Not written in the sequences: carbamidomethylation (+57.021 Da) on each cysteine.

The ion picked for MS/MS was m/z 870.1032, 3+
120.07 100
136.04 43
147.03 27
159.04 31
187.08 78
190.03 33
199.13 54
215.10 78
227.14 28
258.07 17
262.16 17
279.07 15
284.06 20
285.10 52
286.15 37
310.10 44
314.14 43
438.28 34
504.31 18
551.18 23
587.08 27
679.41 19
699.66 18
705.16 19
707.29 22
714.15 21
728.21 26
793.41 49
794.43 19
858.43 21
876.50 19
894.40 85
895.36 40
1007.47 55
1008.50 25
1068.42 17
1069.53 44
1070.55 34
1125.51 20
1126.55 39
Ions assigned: [(120.07, "immonium F"), (136.04, "immonium Y"), (147.03, "y1"), (199.13, "a2"), (227.14, "b2"), (279.07, "b6^2"), (284.06, "b3"), (310.10, "y2"), (438.28, "y3"), (504.31, "y8^2"), (551.18, "y4"), (679.41, "y5"), (699.66, "y12^2 or b14^2"), (728.21, "b15^2"), (793.41, "y6"), (794.43, "y6 iso1"), (876.50, "b9"), (894.40, "y7"), (895.36, "y7 iso1"), (1007.47, "y8"), (1008.50, "y8 iso1"), (1068.42, "a11")]
Best match: LLGTTAGYVGYDEGGFLTNQLQYK
Confidence in the match: 99%
Modified residues: none
Molecular formula: C119H178N28O38
Mass error: +0.8 ppm
Matched intensity: 55%
Bonds covered: 13 of 23
Protein match: Heat shock protein 104 (HSP104, P31539)
Protein's organism: Saccharomyces cerevisiae

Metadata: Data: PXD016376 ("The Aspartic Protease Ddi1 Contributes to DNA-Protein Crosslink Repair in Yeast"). Taxonomy: Saccharomyces cerevisiae. For digestion, trypsin was used. Fragmentation was carried out by HCD, with Orbitrap Fusion as the instrument. Fragment tolerance: 0.5 m/z.